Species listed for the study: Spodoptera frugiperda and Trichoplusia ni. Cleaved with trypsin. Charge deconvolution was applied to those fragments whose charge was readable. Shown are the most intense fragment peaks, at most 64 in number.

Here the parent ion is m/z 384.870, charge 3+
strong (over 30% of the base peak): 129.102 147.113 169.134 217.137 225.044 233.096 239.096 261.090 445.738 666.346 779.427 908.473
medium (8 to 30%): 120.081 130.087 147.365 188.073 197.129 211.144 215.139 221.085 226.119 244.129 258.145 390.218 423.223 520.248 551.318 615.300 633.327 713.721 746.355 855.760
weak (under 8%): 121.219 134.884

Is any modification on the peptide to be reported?
Modifications to report: none.

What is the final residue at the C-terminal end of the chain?
Lysine, i.e. K.

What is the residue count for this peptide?
Number of residues: 9.

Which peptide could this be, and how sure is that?
IMELDKFEK
Confidence in the match: high, 99%

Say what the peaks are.
147.113 is y1, 423.223 is y3, 551.318 is y4, 666.346 is y5, 779.427 is y6, 390.218 is y6++, 908.473 is y7, 129.102 is y1-H2O, 130.087 is y1-NH3, 258.145 is y2-H2O, 445.738 is y7-H2O++, 217.137 is a2, 233.096 is int(ME-CO), 244.129 is int(DK), 261.090 is int(ME), 120.081 is immonium F

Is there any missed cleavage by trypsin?
1 altogether: after K6.

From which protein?
DNA primase large subunit (SFRICE_007768, A0A2H1WHY5, Spodoptera frugiperda), residues 340 to 348 (not unique: other genes encoding it, 2).

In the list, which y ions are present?
y1, y3, y4, y5, y6 and y7.